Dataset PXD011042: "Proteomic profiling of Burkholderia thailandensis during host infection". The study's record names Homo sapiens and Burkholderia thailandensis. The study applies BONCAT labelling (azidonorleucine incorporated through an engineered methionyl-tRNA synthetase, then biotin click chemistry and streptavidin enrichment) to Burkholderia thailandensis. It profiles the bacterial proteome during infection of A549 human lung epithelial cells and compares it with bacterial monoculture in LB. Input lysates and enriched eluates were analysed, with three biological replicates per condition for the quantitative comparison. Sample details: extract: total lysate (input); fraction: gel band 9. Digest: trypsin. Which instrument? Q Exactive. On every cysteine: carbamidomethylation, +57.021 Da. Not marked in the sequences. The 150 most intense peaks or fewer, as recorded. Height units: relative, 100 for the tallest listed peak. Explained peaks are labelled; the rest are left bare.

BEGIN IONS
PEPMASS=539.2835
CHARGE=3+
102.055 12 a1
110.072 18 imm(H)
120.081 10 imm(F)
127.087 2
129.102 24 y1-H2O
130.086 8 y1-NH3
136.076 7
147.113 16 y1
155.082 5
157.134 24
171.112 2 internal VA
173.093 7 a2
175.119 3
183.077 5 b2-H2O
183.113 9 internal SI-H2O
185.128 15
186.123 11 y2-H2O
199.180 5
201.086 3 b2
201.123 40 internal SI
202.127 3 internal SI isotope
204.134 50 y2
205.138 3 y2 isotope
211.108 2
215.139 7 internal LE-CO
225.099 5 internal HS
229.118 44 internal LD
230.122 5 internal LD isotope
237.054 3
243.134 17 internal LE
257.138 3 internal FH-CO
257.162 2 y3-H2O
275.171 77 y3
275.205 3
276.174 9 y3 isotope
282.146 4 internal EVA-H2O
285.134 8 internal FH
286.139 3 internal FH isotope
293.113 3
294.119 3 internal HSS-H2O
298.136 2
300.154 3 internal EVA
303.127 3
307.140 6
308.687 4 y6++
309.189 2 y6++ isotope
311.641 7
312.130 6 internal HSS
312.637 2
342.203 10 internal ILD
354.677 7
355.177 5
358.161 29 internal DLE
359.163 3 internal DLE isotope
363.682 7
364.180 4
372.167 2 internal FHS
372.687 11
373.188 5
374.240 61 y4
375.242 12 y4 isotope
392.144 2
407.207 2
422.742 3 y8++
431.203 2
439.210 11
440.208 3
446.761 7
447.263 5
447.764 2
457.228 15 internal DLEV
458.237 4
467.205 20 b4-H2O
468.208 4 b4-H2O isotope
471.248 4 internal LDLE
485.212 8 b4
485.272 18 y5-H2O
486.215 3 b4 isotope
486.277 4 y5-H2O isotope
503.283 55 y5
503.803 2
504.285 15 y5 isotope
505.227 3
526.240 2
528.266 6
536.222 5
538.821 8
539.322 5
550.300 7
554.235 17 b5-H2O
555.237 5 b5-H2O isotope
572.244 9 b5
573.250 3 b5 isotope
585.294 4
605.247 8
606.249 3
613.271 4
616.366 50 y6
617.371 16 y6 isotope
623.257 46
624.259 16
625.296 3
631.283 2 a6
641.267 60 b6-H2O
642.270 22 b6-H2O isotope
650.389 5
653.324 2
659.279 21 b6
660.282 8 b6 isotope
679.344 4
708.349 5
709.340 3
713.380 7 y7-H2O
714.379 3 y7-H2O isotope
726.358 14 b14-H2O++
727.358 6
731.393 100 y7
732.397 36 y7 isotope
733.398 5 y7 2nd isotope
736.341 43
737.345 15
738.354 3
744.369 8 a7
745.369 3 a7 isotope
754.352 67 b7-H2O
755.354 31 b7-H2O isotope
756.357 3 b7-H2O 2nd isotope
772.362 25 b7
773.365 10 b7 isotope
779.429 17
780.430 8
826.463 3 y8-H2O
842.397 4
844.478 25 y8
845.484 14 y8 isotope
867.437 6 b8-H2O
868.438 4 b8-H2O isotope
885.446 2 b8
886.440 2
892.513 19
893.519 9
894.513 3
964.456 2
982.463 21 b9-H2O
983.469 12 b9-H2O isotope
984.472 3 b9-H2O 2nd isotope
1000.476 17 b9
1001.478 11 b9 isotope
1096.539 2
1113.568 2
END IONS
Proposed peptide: EAFHSSILDLEVAGK 99%
Modifications: none; Monoisotopic mass: 1614.8253 Da; Intensity explained: 75%; Bond coverage: 12 of 14; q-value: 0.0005; Taxon: Burkholderia thailandensis